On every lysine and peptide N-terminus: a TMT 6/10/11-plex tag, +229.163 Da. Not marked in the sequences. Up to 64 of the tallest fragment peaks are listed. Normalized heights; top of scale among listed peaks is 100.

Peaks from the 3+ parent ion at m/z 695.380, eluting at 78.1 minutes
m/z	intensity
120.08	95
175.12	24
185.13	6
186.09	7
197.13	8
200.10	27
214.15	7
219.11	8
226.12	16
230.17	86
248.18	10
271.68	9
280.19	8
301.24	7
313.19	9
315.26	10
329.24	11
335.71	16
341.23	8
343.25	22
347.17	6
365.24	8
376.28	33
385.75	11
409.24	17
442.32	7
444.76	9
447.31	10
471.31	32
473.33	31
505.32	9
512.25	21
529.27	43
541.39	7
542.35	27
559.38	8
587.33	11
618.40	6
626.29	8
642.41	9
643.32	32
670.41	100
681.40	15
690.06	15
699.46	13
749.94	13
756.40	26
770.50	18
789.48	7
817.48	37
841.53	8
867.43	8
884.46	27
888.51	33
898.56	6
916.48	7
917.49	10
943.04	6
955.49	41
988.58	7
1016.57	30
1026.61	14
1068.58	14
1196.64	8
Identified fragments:
175.12,y1
529.27,y4
643.32,y5
756.40,y6
884.46,y7
955.49,y8
1068.58,y9
1196.64,y10
343.25,b1
471.31,b2
542.35,b3
670.41,b4
817.48,b5
888.51,b6
1016.57,b7
512.25,y4-NH3
626.29,y5-NH3
867.43,y7-NH3
315.26,a1
642.41,a4
789.48,a5
988.58,a7
185.13,int. LA
200.10,int. QA
219.11,int. FA
226.12,int. PQ
313.19,int. AQL
347.17,int. AQF
120.08,immonium F
230.17,cleaved tag
Proposed peptides:
#1 IQAQFAQLAQLNPQER | very high
Elemental formula: C89[13C]4H151N26[15N]O27
Theoretical neutral mass: 2083.1377 Da
Explained intensity: 68%
Bonds covered: 13 of 15
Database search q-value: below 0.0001
Neutral mass: 2083.118 Da
Order taken from the database: P13-E15

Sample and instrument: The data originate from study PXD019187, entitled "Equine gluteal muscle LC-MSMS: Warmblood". Species: Equus caballus. Experimental condition: strain: Warmblood; material: gluteus medius muscle; mixed groups: myofibrillar myopathy and control horses in one TMT10 set; extract: RIPA buffer protein extract, tryptic peptides. Protein digestion was performed with trypsin. Spectra from Q Exactive HF.